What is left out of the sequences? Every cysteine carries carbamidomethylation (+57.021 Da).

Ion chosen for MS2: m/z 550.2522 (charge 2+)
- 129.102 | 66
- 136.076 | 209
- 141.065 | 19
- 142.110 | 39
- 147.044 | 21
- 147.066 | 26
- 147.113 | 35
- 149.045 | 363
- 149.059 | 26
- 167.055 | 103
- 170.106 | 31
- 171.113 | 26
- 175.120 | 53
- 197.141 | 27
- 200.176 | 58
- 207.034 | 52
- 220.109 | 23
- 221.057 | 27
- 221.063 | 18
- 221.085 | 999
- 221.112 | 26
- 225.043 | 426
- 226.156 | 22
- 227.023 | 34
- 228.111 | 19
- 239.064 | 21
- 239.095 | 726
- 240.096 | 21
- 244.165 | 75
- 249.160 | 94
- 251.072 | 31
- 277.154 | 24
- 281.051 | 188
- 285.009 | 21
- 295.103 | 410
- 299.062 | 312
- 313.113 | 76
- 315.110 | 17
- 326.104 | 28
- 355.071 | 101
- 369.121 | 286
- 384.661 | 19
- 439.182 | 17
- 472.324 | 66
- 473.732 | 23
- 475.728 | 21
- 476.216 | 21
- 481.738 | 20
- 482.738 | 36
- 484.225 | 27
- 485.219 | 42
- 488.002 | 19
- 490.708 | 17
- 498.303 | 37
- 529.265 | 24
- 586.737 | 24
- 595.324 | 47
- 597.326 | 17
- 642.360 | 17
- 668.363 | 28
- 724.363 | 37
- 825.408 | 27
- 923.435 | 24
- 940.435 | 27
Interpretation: none found

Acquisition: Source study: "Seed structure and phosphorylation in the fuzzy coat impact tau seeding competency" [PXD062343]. The sample was obtained from Homo sapiens. Conditions of this sample: treatment: GSK3 beta + SAPK4 (MAPK13) + CK1 delta kinases. Cleavage enzyme: trypsin. Note that the data were acquired on Orbitrap Exploris 480 with HCD fragmentation.